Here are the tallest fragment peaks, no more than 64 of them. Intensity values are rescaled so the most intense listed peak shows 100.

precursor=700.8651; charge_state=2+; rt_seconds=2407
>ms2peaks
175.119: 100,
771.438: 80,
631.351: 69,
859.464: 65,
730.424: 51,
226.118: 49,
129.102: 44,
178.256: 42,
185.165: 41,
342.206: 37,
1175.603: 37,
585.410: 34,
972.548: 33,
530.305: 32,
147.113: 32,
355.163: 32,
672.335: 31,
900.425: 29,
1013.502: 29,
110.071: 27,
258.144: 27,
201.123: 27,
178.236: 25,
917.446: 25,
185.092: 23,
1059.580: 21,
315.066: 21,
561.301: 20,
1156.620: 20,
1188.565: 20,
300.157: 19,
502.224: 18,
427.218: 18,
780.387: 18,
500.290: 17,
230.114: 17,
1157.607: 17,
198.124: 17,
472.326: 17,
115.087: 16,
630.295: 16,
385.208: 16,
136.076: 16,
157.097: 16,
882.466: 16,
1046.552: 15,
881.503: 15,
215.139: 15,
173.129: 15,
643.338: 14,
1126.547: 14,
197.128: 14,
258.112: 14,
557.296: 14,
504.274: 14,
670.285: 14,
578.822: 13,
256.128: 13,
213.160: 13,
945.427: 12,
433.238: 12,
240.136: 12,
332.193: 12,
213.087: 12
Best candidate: LVGDVHFESAAQK (90%)
Mass error: +4.3 ppm
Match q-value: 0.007
Organism: Moorella thermoacetica
Stretches of unproven order: L1-V2, G3-D4, F7-E8, S9-A11
Assigned peaks:
  110.07 immonium H
  129.10 y1-18
  147.11 y1
  185.17 a2
  213.16 b2
  258.14 y2-17
  385.21 b4
  504.27 y5
  780.39 y7
  900.43 y8-17
  917.45 y8
  1126.55 b11
  1188.57 y11
Another precursor seems to contribute: PQEFQPLGATGQK/2 at m/z 700.86, with b2 226.12, y3 332.19, b3 355.16, y4 433.24, y6 561.30, y8 771.44, y11 1175.60

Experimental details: The sample was taken from Moorella thermoacetica ATCC 39073. Conditions of this sample: strain: ATCC 39073. enzyme=trypsin. The mass spectrometer used was Orbitrap Fusion Lumos, with HCD as the fragmentation method.